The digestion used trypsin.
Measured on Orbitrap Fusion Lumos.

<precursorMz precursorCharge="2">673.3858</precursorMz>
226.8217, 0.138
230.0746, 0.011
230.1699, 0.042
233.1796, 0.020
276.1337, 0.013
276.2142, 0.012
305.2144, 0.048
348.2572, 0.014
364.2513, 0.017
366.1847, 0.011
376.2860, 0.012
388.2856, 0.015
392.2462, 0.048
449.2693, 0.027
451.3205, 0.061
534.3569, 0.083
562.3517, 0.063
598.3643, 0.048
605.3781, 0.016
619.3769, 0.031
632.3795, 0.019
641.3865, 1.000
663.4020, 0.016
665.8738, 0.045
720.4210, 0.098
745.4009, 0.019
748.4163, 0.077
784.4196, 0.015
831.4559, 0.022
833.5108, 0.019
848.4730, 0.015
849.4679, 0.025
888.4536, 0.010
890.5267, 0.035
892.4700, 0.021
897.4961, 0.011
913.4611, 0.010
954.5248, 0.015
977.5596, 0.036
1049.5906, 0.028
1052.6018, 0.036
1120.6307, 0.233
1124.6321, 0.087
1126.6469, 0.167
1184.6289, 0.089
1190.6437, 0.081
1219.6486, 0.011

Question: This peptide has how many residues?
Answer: Number of residues: 7.

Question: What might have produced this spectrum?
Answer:
#1 [+304.2071]-SGLGEM[+15.9949]K[+304.2071], 99%

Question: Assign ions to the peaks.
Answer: {"305.2144": "tag ion", "364.2513": "a1", "392.2462": "b1", "449.2693": "b2", "451.3205": "y1", "534.3569": "a3", "562.3517": "b3", "619.3769": "b4", "641.3865": "precursor-CH4SO^2", "663.4020": "y3-CH4SO", "720.4210": "a5", "748.4163": "b5", "784.4196": "y4", "831.4559": "b6-CH4SO", "833.5108": "y5-CH4SO", "890.5267": "y6-CH4SO", "897.4961": "y5", "954.5248": "y6"}

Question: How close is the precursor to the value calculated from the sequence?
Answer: Since the calculated m/z is 673.3857, the error works out to +0.2 ppm.